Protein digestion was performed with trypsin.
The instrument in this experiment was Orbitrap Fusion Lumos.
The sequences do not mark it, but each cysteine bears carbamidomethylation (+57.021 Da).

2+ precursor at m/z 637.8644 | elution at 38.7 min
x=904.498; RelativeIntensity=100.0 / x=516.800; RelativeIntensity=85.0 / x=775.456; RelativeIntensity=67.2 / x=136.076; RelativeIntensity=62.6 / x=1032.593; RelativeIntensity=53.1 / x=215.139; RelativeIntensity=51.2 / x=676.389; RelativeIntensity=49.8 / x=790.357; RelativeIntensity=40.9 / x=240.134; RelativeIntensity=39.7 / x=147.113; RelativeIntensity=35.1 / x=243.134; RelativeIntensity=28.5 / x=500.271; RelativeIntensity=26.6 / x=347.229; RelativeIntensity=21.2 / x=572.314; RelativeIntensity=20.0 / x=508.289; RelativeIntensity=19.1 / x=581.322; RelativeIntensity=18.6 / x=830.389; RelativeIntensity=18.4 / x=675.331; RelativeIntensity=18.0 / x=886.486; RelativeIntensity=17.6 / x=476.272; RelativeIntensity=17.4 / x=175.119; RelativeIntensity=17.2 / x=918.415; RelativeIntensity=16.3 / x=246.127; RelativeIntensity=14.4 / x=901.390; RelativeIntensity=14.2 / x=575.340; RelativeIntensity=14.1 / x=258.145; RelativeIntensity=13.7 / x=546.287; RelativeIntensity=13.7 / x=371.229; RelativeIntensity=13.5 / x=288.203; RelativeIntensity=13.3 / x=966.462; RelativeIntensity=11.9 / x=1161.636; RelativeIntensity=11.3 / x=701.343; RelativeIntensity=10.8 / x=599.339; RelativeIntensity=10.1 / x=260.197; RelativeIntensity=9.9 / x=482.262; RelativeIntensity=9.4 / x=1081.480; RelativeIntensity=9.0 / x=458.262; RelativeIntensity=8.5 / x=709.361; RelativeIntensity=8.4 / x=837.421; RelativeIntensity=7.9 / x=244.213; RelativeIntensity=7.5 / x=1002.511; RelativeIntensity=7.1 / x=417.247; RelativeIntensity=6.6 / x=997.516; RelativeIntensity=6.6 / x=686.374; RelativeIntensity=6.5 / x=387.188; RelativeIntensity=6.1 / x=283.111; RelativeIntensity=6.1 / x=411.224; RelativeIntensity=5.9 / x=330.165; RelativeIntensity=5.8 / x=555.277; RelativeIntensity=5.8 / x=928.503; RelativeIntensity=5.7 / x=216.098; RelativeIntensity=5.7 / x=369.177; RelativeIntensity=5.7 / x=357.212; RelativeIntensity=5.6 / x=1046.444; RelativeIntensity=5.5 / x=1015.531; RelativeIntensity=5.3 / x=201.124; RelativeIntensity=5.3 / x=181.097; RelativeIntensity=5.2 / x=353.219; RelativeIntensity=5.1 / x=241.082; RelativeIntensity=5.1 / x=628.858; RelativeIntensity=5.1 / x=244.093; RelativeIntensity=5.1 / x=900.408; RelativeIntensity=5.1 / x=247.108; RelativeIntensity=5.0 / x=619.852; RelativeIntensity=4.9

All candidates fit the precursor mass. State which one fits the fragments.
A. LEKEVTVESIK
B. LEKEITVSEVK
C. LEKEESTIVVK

A fits best. Matched ions (b and y): 18 for A, 10 for B and 10 for C.

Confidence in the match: 99%
Ions assigned: y1 (147.113), y2 (260.197), y3 (347.229), y4 (476.272), y5 (575.340), y6 (676.389), y7 (775.456), y8 (904.498), y9 (1032.593), y9²⁺ (516.800), y10 (1161.636), y10²⁺ (581.322), b2 (243.134), b3 (371.229), b4 (500.271), b5 (599.339), b8 (928.503), b9 (1015.531), y4-H2O (458.262), y8-H2O (886.486), y9-NH3²⁺ (508.289), y10-H2O²⁺ (572.314), b3-H2O (353.219), b4-H2O (482.262), b9-H2O (997.516), a2 (215.139), p-H2O²⁺ (628.858), internal VT (201.124), internal EVT (330.165), internal KEV (357.212), internal EKE-H2O (369.177), internal EKE (387.188)
Probably mixed in: KEISNEEYQDEEEIR, charge 3, m/z 637.63; its peaks: y1 (175.119), b2 (258.145), y2 (288.203), y3 (417.247), y4 (546.287), y5 (675.331), b6 (701.343), y6 (790.357), b7 (830.389), y7 (918.415), y8 (1081.480)